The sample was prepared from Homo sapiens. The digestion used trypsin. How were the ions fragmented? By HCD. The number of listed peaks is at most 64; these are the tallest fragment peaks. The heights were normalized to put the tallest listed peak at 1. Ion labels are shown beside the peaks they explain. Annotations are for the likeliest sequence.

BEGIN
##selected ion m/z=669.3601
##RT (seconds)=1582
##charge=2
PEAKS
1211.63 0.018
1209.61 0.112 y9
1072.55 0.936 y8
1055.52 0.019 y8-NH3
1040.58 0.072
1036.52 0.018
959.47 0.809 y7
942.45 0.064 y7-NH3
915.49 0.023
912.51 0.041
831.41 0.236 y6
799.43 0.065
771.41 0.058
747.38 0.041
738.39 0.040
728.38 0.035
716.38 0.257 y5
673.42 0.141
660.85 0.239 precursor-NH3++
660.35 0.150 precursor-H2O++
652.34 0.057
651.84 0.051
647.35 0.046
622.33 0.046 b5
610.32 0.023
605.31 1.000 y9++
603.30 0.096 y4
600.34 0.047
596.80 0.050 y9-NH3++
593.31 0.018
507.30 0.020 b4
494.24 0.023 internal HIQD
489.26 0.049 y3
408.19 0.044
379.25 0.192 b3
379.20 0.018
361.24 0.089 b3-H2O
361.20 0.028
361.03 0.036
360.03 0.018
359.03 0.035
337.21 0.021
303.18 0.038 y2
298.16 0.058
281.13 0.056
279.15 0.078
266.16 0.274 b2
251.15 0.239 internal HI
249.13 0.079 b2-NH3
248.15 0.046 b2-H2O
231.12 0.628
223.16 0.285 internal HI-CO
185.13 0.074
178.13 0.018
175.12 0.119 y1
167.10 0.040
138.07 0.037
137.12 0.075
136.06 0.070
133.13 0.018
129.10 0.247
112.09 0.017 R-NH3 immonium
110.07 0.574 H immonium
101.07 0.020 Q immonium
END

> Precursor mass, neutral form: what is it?
1336.706 Da, where the mass equals 2 times (m/z − 1.00728).

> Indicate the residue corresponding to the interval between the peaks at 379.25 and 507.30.
A residue mass of 128.06, that of glutamine (Q), matches the observed gap of 128.05.

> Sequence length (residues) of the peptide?
Residue count: 10.

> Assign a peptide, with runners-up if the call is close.
#1 KHIQDLNWQR (confident)

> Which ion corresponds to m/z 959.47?
m/z 959.47: y7, the last 7 residues (QDLNWQR), charge 1+.

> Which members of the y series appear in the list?
y1, y2, y3, y4, y5, y6, y7, y8 and y9.

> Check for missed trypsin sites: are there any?
The missed-cleavage count is 1, with no cut after K1.

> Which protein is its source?
Pre-mRNA-splicing factor SPF27 (BCAS2, O75934), residues 158 to 167.